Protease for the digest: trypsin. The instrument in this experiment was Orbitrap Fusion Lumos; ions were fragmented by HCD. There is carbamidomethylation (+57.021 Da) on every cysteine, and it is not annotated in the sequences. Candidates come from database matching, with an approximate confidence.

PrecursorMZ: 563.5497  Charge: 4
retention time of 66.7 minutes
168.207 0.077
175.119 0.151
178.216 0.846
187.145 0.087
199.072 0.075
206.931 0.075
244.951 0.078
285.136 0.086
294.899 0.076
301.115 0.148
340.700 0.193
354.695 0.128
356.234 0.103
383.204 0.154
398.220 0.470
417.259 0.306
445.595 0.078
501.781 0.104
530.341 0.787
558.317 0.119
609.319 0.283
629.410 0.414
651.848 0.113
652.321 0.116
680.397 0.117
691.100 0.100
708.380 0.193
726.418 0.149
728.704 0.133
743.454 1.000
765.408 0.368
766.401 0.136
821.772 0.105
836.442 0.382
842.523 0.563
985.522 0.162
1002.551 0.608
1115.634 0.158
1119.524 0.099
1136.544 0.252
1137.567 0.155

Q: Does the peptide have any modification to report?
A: Yes, record a diglycine remnant of ubiquitin on K18.

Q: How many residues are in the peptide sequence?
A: The peptide has 19 residues.

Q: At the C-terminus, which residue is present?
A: It is arginine (R).

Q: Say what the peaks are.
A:
mz,ion
175.119,y1 +R
417.259,y2 +K[+114.0429]
530.341,y3 +L
629.410,y4 +V
743.454,y5 +N
842.523,y6 +V
1002.551,y7 +C
501.781,y7^2+
1115.634,y8 +I
558.317,y8^2+
398.220,b3 +IFH
609.319,b5 +PN
708.380,b6 +V
354.695,b6^2+
765.408,b7 +G
383.204,b7^2+
836.442,b8 +A
1136.544,b11 +NGE
726.418,y5-NH3
985.522,y7-NH3
1119.524,b11-NH3
285.136,internal FH
301.115,internal NGE

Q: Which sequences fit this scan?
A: IFHPNVGANGEICVNVLK[+114.0429]R
Estimated confidence: confident

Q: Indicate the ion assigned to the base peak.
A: The annotation at m/z 743.454 is y5, which stands for the last 5 residues (NVLKR), charge 1+.

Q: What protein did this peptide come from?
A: Ubiquitin-conjugating enzyme E2 S (UBE2S, Q16763), residues 83 to 101.

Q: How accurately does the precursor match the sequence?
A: Calculated m/z: 563.5496; error: +0.2 ppm.